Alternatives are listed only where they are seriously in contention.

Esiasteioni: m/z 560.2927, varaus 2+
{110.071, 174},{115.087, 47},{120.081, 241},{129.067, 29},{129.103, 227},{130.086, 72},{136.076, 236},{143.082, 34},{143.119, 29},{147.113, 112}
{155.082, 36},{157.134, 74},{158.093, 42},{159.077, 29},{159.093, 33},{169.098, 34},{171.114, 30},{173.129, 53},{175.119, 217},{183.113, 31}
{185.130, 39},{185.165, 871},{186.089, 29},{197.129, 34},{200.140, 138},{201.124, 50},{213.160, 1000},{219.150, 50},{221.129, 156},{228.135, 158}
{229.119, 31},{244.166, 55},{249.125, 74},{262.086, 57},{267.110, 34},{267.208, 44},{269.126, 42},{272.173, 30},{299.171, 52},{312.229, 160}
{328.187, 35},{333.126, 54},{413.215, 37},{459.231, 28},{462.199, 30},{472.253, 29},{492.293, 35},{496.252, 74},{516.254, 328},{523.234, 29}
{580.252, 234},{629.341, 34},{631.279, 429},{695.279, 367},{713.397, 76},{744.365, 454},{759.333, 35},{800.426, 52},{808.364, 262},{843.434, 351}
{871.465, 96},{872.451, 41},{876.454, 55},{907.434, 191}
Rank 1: VLVIDGGGSM[+15.9949]R
Chance of being right: 99%
Modified residues: oxidation on M10; Formula: C46H82N14O16S; Share of listed intensity explained: 62%; Backbone bonds with an ion: 6 of 10; Neutral mass: 1118.571 Da; Order not shown by the fragments: V1-L2, G7-M10
Ions assigned: y1 at 175.119 | y5 at 523.234 | y6 at 580.252 | y7 at 695.279 | y8 at 808.364 | y9 at 907.434 | b2 at 213.160 | b3 at 312.229 | y1-NH3 at 158.093 | y5-CH4SO at 459.231 | y6-CH4SO at 516.254 | y7-CH4SO at 631.279 | y8-CH4SO at 744.365 | y9-CH4SO at 843.434 | a2 at 185.165 | internal ID-CO at 201.124 | internal ID at 229.119 | internal VID at 328.187

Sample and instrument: The proteins underwent trypsin digestion. Fragmentation was done with HCD.